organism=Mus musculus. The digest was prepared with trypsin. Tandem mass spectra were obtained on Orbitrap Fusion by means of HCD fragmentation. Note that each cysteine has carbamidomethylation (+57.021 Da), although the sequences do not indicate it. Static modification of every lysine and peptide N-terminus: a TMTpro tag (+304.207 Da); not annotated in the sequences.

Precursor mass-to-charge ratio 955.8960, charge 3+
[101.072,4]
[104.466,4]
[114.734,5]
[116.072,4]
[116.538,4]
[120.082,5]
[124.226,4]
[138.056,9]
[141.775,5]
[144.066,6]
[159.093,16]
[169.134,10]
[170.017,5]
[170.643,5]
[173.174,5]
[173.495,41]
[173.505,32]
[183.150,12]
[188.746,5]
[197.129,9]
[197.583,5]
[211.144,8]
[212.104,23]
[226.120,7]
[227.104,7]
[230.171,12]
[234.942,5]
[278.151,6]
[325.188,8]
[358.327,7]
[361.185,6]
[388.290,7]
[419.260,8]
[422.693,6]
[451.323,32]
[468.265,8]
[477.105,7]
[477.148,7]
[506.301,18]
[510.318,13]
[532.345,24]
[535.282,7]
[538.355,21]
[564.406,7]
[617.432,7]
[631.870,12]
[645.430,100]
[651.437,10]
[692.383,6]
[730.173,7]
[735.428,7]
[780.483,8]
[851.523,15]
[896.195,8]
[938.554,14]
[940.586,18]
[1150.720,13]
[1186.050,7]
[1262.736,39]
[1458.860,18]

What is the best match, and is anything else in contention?
NILPPTPIWAPVPNLSAELSK
Reliability: confident
Other candidates: nothing close

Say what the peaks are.
159.093: imm. W | 169.134: internal PV-CO | 183.150: internal LP-CO | 197.129: internal PV | 211.144: internal LP | 212.104: internal PN | 325.188: internal PNL | 419.260: b(1) | 451.323: y(1) | 468.265: internal PIWA | 506.301: internal PPTPI | 532.345: b(2) | 538.355: y(2) | 617.432: a(3) | 631.870: y(9)^2 | 645.430: b(3) | 651.437: y(3) | 692.383: internal PPTPIW | 780.483: y(4) | 851.523: y(5) | 938.554: y(6) | 940.586: b(6) | 1150.720: b(8) | 1262.736: y(9) | 1458.860: y(11)